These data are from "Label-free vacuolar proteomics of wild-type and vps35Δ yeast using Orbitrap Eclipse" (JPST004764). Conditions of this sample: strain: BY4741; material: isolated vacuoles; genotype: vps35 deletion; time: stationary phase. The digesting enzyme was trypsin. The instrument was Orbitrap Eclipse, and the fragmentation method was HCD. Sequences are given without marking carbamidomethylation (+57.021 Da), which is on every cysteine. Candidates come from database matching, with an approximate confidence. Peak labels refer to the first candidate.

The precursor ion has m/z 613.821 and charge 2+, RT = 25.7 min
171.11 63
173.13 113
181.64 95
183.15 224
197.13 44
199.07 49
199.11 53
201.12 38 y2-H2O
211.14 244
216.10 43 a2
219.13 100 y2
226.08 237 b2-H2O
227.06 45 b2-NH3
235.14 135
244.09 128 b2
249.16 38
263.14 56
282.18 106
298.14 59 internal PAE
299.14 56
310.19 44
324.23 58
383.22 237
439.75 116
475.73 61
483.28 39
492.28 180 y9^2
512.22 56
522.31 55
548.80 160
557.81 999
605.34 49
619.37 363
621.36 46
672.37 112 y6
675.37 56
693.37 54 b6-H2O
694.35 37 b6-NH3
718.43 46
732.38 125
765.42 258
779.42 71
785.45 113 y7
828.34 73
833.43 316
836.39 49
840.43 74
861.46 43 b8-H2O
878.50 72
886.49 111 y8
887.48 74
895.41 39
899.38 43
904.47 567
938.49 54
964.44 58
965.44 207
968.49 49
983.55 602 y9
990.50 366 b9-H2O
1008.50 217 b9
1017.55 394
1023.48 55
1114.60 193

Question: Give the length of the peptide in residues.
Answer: 11 residues long.

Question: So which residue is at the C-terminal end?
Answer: Serine (S).

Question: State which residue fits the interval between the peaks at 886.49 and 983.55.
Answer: A residue mass of 97.05, that of proline (P), matches the observed gap of 97.06.

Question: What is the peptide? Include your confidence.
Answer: ENPTLRPAEIS (99%)

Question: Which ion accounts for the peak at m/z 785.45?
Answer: The ion at m/z 785.45 is y7, corresponding to the last 7 residues (LRPAEIS), charge 1+.

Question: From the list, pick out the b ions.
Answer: b2 and b9.

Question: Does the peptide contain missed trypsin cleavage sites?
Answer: There are none.

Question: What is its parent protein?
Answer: ARS-binding factor 2, mitochondrial (ABF2, Q02486), residues 64 to 74.